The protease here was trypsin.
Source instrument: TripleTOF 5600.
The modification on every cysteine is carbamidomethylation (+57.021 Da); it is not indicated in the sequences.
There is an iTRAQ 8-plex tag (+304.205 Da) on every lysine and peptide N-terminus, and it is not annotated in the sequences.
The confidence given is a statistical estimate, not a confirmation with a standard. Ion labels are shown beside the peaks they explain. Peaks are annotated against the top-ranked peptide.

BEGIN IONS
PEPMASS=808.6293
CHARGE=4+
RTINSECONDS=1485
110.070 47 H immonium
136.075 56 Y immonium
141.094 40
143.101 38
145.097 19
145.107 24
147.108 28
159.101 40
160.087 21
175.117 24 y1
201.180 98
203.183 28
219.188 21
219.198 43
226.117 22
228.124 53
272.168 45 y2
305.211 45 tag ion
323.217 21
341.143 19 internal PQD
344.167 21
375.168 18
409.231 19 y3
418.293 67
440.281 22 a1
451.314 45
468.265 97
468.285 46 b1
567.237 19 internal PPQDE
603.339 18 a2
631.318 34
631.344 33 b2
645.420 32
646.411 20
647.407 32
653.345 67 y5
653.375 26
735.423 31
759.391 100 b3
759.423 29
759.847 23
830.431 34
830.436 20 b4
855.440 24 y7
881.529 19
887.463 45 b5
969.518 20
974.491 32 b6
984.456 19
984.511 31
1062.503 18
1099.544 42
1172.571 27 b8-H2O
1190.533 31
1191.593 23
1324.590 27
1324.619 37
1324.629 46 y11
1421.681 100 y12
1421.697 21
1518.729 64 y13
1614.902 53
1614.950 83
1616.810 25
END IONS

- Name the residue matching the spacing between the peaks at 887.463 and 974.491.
  Spacing 87.028 -> serine (S), residue mass 87.032.

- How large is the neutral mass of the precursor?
  3230.488 Da = 4 × (m/z − 1.00728).

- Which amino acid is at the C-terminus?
  Arginine (R)

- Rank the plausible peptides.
  YYQAGSSEMFGSTPPPQDETTPFHPR
Reliability: 0.99

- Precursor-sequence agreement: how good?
  The calculated m/z comes out at 808.6303, for an error of -1.3 ppm.

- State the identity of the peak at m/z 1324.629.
  The identity of the m/z 1324.629 peak is y11: the last 11 residues (PQDETTPFHPR), charge 1+.

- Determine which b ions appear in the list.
  b1, b2, b3, b4, b5 and b6.